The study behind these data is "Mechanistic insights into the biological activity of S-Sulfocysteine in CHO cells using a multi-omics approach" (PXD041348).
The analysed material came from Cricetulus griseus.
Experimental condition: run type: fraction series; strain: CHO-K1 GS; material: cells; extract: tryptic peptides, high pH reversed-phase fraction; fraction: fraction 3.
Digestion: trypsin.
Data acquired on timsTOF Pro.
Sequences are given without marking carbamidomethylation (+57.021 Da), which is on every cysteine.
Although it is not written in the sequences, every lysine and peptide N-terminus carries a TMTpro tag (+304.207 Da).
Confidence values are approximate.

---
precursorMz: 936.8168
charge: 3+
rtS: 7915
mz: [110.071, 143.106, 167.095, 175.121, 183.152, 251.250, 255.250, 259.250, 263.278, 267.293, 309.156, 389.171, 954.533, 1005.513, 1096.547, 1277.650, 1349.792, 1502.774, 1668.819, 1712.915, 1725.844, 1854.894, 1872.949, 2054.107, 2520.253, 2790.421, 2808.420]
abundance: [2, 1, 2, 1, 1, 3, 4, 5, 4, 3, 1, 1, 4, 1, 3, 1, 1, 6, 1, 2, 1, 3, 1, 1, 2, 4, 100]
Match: QWSMVCPLPAGHGEPGIAVLDNR
Conf.: 90%
Chemical formula: C117[13C]7H195N33[15N]2O35S2; Calculated mass: 2807.4172 Da; Matched intensity: 77%; Cleavages seen: 9 of 22; Observed mass: 2807.429 Da; Stretches of unproven order: Q1-V5, P7-L8, P9-G11, P15-D21
Fragment annotation: y1 (175.121) | y9 (954.533) | y12 (1277.650) | y15 (1502.774) | y17 (1712.915) | y18 (1872.949) | b12 (1668.819) | b13 (1725.844) | b14 (1854.894) | b21 (2520.253) | precursor (2808.420) | immonium H (110.071)